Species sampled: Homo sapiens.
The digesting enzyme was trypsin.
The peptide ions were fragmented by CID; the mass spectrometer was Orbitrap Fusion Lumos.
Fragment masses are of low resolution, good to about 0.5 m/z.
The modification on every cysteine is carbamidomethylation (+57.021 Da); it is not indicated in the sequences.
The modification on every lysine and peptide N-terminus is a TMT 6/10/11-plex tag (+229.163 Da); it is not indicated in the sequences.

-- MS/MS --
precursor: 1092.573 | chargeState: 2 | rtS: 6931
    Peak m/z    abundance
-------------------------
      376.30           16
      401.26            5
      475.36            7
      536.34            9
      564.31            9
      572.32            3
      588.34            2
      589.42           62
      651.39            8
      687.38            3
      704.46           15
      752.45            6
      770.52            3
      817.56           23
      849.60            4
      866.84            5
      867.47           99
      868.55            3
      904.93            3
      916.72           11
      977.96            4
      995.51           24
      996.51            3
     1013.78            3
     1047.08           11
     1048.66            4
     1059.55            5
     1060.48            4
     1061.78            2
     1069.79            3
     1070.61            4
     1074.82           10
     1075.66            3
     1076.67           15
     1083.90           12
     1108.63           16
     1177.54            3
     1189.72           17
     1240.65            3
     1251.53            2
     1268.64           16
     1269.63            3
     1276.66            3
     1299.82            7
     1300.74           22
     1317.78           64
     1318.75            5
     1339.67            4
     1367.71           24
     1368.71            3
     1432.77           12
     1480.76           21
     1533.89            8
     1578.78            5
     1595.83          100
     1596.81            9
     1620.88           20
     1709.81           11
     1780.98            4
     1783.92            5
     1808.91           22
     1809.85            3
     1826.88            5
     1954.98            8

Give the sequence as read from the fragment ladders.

The precursor is at m/z 1092.573, its charge is 2+, and its neutral mass is 2183.131 Da.

Reading the y ions from the C-terminus, with water plus a proton (19.018) as the start:
y1 376.30: +357.28 = K(+229.16)
y2 475.36: +99.06 = V
y3 589.42: +114.06 = N
y4 704.46: +115.04 = D
y5 817.56: +113.10 = L/I
y6 916.72: +99.16 = V
y7 1076.67: +159.95 = C(+57.02)
y8 1189.72: +113.05 = L/I
y9 1317.78: +128.06 = Q
y10 1432.77: +114.99 = D
y11 1533.89: +101.12 = T
y12 1620.88: +86.99 = S
y13 1783.92: +163.04 = Y
Final y -> MH+: 400.22 = a gap, perhaps G + N, after taking off the terminal +229.16

From the N-terminus, the b series, with one proton (1.007) as its origin:
b2 401.26: +400.25 = a gap, perhaps G + N, after taking off the terminal +229.16
b3 564.31: +163.05 = Y
b4 651.39: +87.08 = S
b5 752.45: +101.06 = T
b6 867.47: +115.02 = D
b7 995.51: +128.04 = Q
b8 1108.63: +113.12 = L/I
b9 1268.64: +160.01 = C(+57.02)
b10 1367.71: +99.07 = V
b11 1480.76: +113.05 = L/I
b12 1595.83: +115.07 = D
b13 1709.81: +113.98 = N
b14 1808.91: +99.10 = V
MH+ minus water minus the last b ion: 357.22 = K(+229.16)

Together the steps give (400.25 Da)YSTDQLCVLDNVK, with each open stretch written as its mass. Leu and Ile weigh the same, so both are written L.

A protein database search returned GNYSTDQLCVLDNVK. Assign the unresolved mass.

400.25 = [+229.1629]-GN (calculated 400.227)
Its calculated mass is 2183.130 Da, and the precursor gives 2183.131.

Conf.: near certain
Peak annotations: 376.30 -> y1, 401.26 -> b2, 475.36 -> y2, 536.34 -> a3, 564.31 -> b3, 572.32 -> y3-NH3, 589.42 -> y3, 651.39 -> b4, 687.38 -> y4-NH3, 704.46 -> y4, 752.45 -> b5, 817.56 -> y5, 867.47 -> b6, 868.55 -> b6 M+1, 916.72 -> y6, 995.51 -> b7, 996.51 -> b7 M+1, 1059.55 -> y7-NH3, 1060.48 -> y7-NH3 M+1, 1076.67 -> y7, 1083.90 -> precursor-H2O++, 1108.63 -> b8, 1189.72 -> y8, 1240.65 -> a9, 1251.53 -> b9-NH3, 1268.64 -> b9, 1269.63 -> b9 M+1, 1299.82 -> y9-H2O, 1300.74 -> y9-NH3, 1317.78 -> y9, 1318.75 -> y9 M+1, 1339.67 -> a10, 1367.71 -> b10, 1368.71 -> b10 M+1, 1432.77 -> y10, 1480.76 -> b11, 1533.89 -> y11, 1578.78 -> b12-NH3, 1595.83 -> b12, 1596.81 -> b12 M+1, 1620.88 -> y12, 1709.81 -> b13, 1780.98 -> a14, 1783.92 -> y13, 1808.91 -> b14, 1809.85 -> b14 M+1